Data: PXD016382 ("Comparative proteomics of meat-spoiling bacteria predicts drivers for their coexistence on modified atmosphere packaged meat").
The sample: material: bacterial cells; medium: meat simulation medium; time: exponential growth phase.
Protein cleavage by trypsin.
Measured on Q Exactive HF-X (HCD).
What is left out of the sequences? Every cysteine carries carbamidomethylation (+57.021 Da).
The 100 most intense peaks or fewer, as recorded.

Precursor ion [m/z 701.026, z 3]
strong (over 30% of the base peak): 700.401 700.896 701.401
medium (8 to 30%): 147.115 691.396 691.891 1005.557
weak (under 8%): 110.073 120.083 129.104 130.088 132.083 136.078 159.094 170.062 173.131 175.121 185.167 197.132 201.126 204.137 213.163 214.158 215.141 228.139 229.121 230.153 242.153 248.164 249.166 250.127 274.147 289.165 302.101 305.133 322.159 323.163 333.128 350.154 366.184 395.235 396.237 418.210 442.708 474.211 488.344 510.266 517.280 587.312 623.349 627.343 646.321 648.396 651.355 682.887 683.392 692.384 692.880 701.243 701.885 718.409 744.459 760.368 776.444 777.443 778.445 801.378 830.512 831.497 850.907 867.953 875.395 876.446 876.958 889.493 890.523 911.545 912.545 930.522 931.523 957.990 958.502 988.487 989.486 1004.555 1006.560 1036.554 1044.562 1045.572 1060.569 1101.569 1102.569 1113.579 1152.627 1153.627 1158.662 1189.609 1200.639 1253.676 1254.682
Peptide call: WYLAEHTVLLDNEVENR (99%)
Formula: C94H141N25O30
Taxon: Carnobacterium maltaromaticum
Observed mass: 2100.056 Da
Peak annotations: {"322.159": "a2", "159.094": "immonium W", "875.395": "y7", "517.280": "y4", "988.487": "y8", "760.368": "y6", "418.210": "y3", "350.154": "b2", "1101.569": "y9", "175.121": "y1", "110.073": "immonium H", "289.165": "y2", "646.321": "y5", "136.078": "immonium Y", "989.486": "y8 13C", "1200.639": "y10", "957.990": "y16++", "1113.579": "b9", "1102.569": "y9 13C", "867.953": "y15-NH3++", "323.163": "a2 13C"}
Looks chimeric with: RLTYLELDFTK (2+, m/z 699.89): y1 147.115, y2 248.164, y3 395.235, y4 510.266, y5 623.349, b6 776.444, b8 1004.555